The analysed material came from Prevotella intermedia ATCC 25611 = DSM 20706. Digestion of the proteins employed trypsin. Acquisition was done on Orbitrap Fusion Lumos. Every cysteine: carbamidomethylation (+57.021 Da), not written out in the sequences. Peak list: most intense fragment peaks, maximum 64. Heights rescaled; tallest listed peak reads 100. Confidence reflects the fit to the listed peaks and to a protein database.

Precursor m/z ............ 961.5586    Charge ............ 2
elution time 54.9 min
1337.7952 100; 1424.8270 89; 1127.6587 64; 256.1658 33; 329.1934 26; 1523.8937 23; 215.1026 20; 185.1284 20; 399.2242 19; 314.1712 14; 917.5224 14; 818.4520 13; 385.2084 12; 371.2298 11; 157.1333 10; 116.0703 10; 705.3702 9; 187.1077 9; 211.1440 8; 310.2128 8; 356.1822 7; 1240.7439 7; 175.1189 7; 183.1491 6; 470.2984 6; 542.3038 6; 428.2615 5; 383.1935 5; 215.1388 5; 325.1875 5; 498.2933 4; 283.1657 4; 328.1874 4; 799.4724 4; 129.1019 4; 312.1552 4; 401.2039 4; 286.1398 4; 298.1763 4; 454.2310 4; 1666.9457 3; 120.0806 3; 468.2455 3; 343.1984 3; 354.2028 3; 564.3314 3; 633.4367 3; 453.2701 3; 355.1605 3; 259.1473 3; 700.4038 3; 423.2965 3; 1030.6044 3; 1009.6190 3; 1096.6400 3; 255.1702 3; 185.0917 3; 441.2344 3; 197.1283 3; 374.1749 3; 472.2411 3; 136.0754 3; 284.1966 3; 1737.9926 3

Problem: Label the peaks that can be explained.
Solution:
136.0754: imm(Y)
157.1333: a2
175.1189: y1
183.1491: PL-CO internal
185.0917: SP internal
185.1284: b2
187.1077: VS internal
197.1283: VP internal
211.1440: PL internal
215.1026: AE[Methyl] internal
256.1658: b3
298.1763: SPL internal
310.2128: PIV internal
314.1712: AE[Methyl]V internal
328.1874: IAE[Methyl] internal
329.1934: y3
371.2298: a4
399.2242: b4
401.2039: AE[Methyl]VS internal
423.2965: LPIV internal
428.2615: y4
470.2984: a5
498.2933: b5
542.3038: y5
564.3314: y10++
633.4367: PLPIVL internal
700.4038: PIVLYN internal
705.3702: y6
818.4520: y7
917.5224: y8
1030.6044: y9
1127.6587: y10
1240.7439: y11
1337.7952: y12
1424.8270: y13
1523.8937: y14
1666.9457: y15
1737.9926: y16

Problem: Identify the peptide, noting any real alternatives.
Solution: AIAE[Methyl]VSPLPIVLYNVPGR (90%)